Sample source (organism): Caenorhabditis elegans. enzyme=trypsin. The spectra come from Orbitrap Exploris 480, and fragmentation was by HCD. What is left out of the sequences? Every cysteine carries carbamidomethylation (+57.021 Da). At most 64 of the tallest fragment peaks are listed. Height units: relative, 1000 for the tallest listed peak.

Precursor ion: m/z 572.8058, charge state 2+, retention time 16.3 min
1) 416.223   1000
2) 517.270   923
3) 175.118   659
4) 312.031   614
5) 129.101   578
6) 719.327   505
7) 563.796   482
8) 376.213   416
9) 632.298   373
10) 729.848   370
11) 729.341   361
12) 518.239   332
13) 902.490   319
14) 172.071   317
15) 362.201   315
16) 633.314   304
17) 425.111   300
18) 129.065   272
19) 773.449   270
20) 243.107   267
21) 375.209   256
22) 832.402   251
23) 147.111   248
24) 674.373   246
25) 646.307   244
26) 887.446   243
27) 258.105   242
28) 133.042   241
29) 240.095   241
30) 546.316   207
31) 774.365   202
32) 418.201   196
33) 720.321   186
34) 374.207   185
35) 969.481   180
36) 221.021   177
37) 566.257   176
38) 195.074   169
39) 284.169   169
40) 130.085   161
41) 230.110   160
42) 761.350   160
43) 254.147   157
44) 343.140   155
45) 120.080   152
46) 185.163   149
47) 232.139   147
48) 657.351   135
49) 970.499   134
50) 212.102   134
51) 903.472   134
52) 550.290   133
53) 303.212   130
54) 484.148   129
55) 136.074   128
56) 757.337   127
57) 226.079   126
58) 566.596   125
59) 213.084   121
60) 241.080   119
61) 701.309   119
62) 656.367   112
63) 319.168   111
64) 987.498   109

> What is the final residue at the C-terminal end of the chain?
Lysine [K].

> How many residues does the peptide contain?
Residues: 11.

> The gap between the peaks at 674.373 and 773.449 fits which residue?
Gap 99.076: valine (V), residue mass 99.068.

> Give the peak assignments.
147.111: y1
362.201: y3
546.316: y5
674.373: y6
773.449: y7
902.490: y8
172.071: b2
243.107: b3
129.101: y1-18
130.085: y1-17
656.367: y6-18
657.351: y6-17
226.079: b3-17
563.796: p-18^2

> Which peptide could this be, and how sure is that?
NGAEVQAISQK (90%)